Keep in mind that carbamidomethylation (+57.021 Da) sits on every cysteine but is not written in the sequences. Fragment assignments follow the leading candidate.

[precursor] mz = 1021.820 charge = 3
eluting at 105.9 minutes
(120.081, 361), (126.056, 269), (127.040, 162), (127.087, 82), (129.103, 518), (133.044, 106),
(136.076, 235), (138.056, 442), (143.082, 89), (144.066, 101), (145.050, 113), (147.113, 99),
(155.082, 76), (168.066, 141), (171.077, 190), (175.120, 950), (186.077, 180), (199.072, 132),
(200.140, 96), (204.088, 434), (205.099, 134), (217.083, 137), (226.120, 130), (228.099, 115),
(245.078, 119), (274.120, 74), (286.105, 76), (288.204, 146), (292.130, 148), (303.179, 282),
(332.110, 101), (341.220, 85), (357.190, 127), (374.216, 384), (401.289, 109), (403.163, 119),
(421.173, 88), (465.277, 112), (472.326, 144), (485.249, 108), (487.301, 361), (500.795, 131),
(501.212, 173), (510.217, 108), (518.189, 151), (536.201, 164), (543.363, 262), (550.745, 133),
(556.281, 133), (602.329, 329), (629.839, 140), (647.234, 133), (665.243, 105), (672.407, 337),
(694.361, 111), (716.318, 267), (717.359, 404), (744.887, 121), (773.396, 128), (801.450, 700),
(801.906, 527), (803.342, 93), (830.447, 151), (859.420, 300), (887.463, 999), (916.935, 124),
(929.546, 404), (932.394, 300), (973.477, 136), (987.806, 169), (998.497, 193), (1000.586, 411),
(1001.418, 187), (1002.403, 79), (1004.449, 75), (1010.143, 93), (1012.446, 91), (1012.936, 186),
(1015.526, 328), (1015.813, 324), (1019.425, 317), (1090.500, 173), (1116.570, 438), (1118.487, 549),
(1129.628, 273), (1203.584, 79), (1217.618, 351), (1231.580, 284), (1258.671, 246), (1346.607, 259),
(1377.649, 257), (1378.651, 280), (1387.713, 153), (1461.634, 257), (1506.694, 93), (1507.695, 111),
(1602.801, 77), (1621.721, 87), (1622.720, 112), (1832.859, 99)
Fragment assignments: 175.120 -> y1 +R | 288.204 -> y2 +I | 401.289 -> y3 +I | 472.326 -> y4 +A | 543.363 -> y5 +A | 672.407 -> y6 +E | 801.450 -> y7 +E | 929.546 -> y8 +K | 465.277 -> y8++ | 1000.586 -> y9 +A | 500.795 -> y9++ | 1129.628 -> y10 +E | 1258.671 -> y11 +E | 629.839 -> y11++ | 1387.713 -> y12 +E | 694.361 -> y12++ | 744.887 -> y13++ +T | 773.396 -> y14++ +G | 1602.801 -> y15 +G | 801.906 -> y15++ | 859.420 -> y16++ +D | 1832.859 -> y17 +D | 916.935 -> y17++ | 973.477 -> y18++ +I | 357.190 -> b3 +RAE | 485.249 -> b4 +Q | 556.281 -> b5 +A | 716.318 -> b6 +C | 932.394 -> b8 +SE | 1019.425 -> b9 +S | 510.217 -> b9++ | 1118.487 -> b10 +V | 1231.580 -> b11 +I | 1346.607 -> b12 +D | 1461.634 -> b13 +D | 1001.418 -> b9-H2O | 1002.403 -> b9-NH3 | 501.212 -> b9-H2O++ | 550.745 -> b10-H2O++ | 1090.500 -> a10 | 1203.584 -> a11 | 1015.813 -> prec-H2O+++ | 143.082 -> int(AA) | 199.072 -> int(SE-H2O) | 200.140 -> int(AK) | 217.083 -> int(SE) | 133.044 -> Imm-C(cam)
Rank 1: RAEQACSESVIDDGGTEEEAKEEAAIIR [0.99]
Theoretical neutral mass: 3062.4099 Da; Species: Bombyx mori; Residues the ladder does not order: R1-E3, S7-E8

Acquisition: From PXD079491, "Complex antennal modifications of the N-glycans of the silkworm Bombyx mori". Origin (species): Bombyx mori. Sample details: extract: HILIC glycopeptide enrichment, trypsin in-solution digest. Proteolysis: trypsin. The mass spectrometer used was Q Exactive HF, with HCD as the fragmentation method.